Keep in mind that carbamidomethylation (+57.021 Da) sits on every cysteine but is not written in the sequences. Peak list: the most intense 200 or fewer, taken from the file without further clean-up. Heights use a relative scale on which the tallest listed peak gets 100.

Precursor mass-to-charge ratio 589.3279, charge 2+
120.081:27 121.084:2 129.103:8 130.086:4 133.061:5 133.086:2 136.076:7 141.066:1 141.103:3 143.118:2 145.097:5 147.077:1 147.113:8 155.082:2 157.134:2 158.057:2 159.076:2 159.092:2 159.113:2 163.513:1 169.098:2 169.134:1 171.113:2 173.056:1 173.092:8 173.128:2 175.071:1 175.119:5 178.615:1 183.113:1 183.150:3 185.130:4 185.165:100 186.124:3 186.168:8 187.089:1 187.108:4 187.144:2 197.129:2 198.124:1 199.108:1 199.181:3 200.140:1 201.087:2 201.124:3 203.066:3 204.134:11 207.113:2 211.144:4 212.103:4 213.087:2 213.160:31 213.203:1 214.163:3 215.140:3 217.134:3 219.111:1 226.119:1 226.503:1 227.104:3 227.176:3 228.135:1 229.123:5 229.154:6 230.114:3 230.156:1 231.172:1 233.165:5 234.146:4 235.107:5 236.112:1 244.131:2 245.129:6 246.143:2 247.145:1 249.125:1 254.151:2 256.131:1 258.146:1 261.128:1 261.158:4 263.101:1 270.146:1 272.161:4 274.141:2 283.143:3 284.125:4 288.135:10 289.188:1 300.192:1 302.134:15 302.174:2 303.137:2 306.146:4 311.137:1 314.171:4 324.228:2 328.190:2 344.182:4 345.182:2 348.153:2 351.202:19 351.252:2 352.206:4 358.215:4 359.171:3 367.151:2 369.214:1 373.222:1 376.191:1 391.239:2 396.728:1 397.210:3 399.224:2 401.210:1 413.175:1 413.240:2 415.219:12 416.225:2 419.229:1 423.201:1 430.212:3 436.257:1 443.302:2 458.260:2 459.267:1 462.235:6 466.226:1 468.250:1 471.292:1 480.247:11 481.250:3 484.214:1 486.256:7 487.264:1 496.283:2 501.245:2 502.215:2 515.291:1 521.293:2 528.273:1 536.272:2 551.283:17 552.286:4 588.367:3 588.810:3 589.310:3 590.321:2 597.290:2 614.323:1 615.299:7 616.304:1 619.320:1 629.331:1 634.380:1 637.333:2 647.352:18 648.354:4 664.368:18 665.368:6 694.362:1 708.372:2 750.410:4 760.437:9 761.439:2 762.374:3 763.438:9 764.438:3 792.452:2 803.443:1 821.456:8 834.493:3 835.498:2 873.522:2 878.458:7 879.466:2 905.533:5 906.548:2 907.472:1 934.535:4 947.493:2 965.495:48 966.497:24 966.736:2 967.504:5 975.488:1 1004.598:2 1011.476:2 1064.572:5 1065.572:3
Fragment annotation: none
Possible peptides: no peptide assigned
Observed mass: 1176.641 Da

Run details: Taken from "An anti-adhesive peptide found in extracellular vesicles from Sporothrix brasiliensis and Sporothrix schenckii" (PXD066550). Species sampled: Sporothrix sp. Digest: trypsin. Acquisition: HCD on Orbitrap Exploris 480.